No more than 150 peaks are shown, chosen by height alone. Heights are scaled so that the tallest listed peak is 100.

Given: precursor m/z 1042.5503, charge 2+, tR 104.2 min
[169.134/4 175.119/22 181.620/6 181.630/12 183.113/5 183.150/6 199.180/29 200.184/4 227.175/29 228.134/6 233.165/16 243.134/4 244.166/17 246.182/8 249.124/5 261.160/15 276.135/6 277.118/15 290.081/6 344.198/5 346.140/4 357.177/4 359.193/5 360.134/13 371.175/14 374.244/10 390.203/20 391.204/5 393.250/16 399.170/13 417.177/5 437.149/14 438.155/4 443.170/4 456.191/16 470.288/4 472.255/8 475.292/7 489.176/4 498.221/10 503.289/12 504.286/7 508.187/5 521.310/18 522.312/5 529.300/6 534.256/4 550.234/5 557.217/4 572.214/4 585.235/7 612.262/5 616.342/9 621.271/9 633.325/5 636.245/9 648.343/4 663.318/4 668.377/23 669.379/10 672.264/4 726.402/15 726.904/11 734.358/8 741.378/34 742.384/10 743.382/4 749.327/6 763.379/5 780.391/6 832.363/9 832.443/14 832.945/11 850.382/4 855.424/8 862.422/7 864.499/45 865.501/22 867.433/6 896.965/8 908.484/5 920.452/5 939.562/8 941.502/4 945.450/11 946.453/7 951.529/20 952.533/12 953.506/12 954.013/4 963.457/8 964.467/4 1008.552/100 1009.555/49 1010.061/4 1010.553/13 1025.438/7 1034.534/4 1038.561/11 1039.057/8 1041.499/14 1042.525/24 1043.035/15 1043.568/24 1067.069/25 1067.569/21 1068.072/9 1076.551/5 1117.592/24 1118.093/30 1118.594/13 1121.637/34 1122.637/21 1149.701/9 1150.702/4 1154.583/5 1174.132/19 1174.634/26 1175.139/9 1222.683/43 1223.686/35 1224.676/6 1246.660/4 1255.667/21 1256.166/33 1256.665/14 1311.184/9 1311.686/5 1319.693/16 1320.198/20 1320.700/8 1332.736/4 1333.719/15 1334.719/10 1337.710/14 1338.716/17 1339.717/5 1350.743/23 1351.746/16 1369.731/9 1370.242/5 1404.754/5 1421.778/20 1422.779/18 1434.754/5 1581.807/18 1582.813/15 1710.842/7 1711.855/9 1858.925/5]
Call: IIFEC(cam)AQTLGSPVFQFVK
P(correct): 0.99
Lower-ranked matches: none close
PTMs: carbamidomethylation on C5
Share of listed intensity explained: 48%
Bond coverage: 14 of 17
Measured neutral mass: 2083.086 Da
Fragment matches:
ion	m/z
y2	246.182
y3	393.250
y4	521.310
y5	668.377
y7	864.499
y8	951.529
y9	1008.552
y10	1121.637
y11	1222.683
y12	1350.743
y13	1421.778
y14	1581.807
y15	1710.842
b2	227.175
b3	374.244
b4	503.289
b5	663.318
b6	734.358
b8	963.457
b9	1076.551
y4-NH3	504.286
y12-H2O	1332.736
y12-NH3	1333.719
y13-NH3	1404.754
y16-H2O(2+)	920.452
b8-H2O	945.450
a2	199.180
a4	475.292
FE-CO internal	249.124
FQ internal	276.135
FE internal	277.118
EC(cam) internal	290.081
PVF internal	344.198
TLGS internal	359.193
C(cam)AQ internal	360.134
FEC(cam) internal	437.149
PVFQ internal	472.255
EC(cam)AQ internal	489.176
FEC(cam)A internal	508.187
IFEC(cam) internal	550.234
a2 iso1	200.184
FEC(cam) internal iso1	438.155
y4 iso1	522.312
y5 iso1	669.379
y7 iso1	865.501
b8-H2O iso1	946.453
y8 iso1	952.533
b8 iso1	964.467
y9 iso1	1009.555
y9 iso2	1010.553
y10 iso1	1122.637
y11 iso1	1223.686
y12-NH3 iso1	1334.719
y12 iso1	1351.746
y13 iso1	1422.779
y14 iso1	1582.813
y15 iso1	1711.855
Another precursor seems to contribute: FLEVQYLTGGLIEPDTPGRVPLDEALQR (3+), giving y1 175.119, b2 261.160, b3 390.203, y5 616.342, b6 780.391, y8 941.502

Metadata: Organism of origin: Cricetulus griseus. Sample details: strain: CHO-K1GS (non-antibody producing); material: cell pellet; medium: CD FortiCHO with 4 mM L-glutamine; treatment: cycloheximide before harvest; dose: 100 µg/ml for 5 min; time: 96 h (exponential phase). Cleavage enzyme: trypsin. The instrument in this experiment was Orbitrap Eclipse; ions were fragmented by HCD.